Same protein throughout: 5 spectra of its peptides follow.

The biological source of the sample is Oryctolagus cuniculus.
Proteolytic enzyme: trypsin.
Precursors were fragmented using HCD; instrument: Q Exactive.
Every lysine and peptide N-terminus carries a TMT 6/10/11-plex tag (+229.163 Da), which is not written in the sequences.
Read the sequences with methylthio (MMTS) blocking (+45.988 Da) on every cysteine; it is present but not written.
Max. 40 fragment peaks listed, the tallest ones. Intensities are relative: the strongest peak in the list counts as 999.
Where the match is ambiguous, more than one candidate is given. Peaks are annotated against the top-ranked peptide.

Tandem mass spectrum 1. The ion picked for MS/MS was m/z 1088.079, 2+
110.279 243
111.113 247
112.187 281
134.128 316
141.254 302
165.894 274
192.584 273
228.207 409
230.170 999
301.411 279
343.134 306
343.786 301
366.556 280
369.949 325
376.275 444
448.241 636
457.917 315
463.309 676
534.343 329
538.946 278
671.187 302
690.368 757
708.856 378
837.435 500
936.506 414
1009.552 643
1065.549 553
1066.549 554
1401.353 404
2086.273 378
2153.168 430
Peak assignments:
- 376.275: y1
- 463.309: y2
- 534.343: y3
- 1009.552: y7
- 448.241: b2
- 690.368: b4
- 837.435: b5
- 936.506: b6
- 1065.549: b7
- 230.170: intact tag
- 1066.549: b7 13C
First choice: SMLEFVETPSYQASK
Conf.: firm, 99%
Competing matches: none

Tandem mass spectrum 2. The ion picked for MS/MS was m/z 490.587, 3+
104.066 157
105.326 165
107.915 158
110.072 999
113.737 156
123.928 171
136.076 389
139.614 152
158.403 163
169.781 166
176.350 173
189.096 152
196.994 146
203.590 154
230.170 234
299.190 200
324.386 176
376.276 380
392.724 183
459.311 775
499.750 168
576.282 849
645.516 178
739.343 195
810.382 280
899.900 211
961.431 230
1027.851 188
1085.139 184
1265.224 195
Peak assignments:
- 376.276: y1
- 576.282: b4
- 739.343: b5
- 810.382: b6
- 459.311: y2-CH4SO
- 110.072: immonium H
- 136.076: immonium Y
- 230.170: intact tag
First choice: GSSDYAHM(ox)K
Conf.: good, 95%
Competing matches: none

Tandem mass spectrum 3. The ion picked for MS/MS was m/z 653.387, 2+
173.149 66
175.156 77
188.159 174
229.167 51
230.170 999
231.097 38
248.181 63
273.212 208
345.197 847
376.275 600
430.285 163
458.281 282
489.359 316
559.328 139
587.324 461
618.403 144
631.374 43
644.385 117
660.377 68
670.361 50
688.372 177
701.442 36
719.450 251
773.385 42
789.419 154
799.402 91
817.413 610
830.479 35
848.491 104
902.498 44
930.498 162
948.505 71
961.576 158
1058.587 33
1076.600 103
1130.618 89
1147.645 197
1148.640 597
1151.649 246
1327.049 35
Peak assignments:
- 376.275: y1
- 489.359: y2
- 618.403: y3
- 719.450: y4
- 848.491: y5
- 961.576: y6
- 345.197: b1
- 458.281: b2
- 587.324: b3
- 688.372: b4
- 817.413: b5
- 930.498: b6
- 701.442: y4-H2O
- 830.479: y5-H2O
- 670.361: b4-H2O
- 799.402: b5-H2O
- 430.285: a2
- 559.328: a3
- 660.377: a4
- 789.419: a5
- 902.498: a6
- 644.385: p-H2O++
- 231.097: internal ET
- 230.170: intact tag
First choice: DLETEIK
Conf.: firm, 99%
Competing matches: none

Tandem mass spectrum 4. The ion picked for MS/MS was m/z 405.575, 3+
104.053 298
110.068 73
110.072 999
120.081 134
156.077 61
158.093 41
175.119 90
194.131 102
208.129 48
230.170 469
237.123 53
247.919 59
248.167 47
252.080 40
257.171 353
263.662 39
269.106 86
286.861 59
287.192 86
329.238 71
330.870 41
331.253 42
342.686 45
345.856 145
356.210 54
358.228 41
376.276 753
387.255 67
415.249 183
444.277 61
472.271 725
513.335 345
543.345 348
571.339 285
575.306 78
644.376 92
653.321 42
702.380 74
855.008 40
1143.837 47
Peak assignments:
- 376.276: y1
- 513.335: y2
- 257.171: y2++
- 644.376: y3
- 287.192: b1
- 415.249: b2
- 472.271: b3
- 571.339: b4
- 702.380: b5
- 387.255: a2
- 444.277: a3
- 543.345: a4
- 269.106: internal MH
- 104.053: immonium M
- 110.072: immonium H
- 230.170: intact tag
First choice: GQGVMHK
Conf.: firm, 99%
Competing matches: none

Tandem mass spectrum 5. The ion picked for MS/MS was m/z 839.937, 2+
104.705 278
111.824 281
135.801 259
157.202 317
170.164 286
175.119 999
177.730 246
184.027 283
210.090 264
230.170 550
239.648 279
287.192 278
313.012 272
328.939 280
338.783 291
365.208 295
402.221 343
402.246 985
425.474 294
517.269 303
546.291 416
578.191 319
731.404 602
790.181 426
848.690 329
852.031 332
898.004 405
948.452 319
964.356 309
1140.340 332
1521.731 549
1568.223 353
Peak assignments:
- 175.119: y1
- 402.246: y3
- 517.269: y4
- 731.404: y6
- 287.192: b1
- 546.291: b3
- 230.170: intact tag
First choice: GMQVSTDTLDVQR
Conf.: firm, 99%
Competing matches: none

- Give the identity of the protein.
  Nebulette (NEBL, A0A5F9D632).

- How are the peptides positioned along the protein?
  GSSDYAHMK (136-144), GQGVMHK (201-207), SMLEFVETPSYQASK (351-365), DLETEIK (490-496), GMQVSTDTLDVQR (499-511).

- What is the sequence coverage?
  The covered part amounts to 51 of 1035 residues (5%).